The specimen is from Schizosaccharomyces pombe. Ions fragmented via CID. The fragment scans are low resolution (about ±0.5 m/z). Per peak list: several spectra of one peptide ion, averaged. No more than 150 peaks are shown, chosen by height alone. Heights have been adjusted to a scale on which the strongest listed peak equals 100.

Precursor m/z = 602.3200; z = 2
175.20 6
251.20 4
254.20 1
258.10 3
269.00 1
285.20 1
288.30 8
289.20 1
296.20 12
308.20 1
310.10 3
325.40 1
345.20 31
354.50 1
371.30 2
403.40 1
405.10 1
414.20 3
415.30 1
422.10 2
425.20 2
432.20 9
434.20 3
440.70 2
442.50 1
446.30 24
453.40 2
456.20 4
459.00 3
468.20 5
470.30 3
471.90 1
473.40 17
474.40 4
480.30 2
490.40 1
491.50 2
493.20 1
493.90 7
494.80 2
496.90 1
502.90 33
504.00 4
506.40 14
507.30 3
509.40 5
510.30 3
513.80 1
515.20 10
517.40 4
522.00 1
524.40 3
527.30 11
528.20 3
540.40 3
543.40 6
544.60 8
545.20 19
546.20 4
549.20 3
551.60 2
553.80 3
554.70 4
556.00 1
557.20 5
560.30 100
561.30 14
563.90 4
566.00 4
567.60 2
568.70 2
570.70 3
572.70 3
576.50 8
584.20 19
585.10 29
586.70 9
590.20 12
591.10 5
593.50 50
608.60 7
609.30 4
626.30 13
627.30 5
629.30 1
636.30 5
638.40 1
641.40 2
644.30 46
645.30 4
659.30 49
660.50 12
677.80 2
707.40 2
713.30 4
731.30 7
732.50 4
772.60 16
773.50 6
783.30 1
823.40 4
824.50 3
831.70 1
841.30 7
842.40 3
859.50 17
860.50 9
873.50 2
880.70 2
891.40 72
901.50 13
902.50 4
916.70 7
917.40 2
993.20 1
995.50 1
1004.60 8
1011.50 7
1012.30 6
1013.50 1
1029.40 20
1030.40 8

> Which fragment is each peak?
y2 +LR: 288.30
y3 +G: 345.20
y4 +Q: 473.40
y5 +S: 560.30
y6 +V: 659.30
y7 +L: 772.60
y8 +E: 901.50
y9++ +Q: 515.20
b4: 432.20
b5 +L: 545.20
b6 +V: 644.30
b7 +S: 731.30
b8 +Q: 859.50
y4-NH3: 456.20
y6-H2O: 641.40
y9-H2O++: 506.40
b4-H2O: 414.20
b5-H2O: 527.30
b6-H2O: 626.30
b7-H2O: 713.30
b8-H2O: 841.30
b10 or y9: 1029.40
p-H2O++: 593.50
b4-H2O isotope: 415.30
y4 isotope: 474.40
b5 isotope: 546.20
y5 isotope: 561.30
b6 isotope: 645.30
y7 isotope: 773.50
b8 isotope: 860.50
y8 isotope: 902.50

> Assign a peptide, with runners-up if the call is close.
SSQELVSQGLR (confidence 99%)

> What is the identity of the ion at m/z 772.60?
The ion observed at m/z 772.60 is y7. It represents the last 7 residues (LVSQGLR), charge 1+.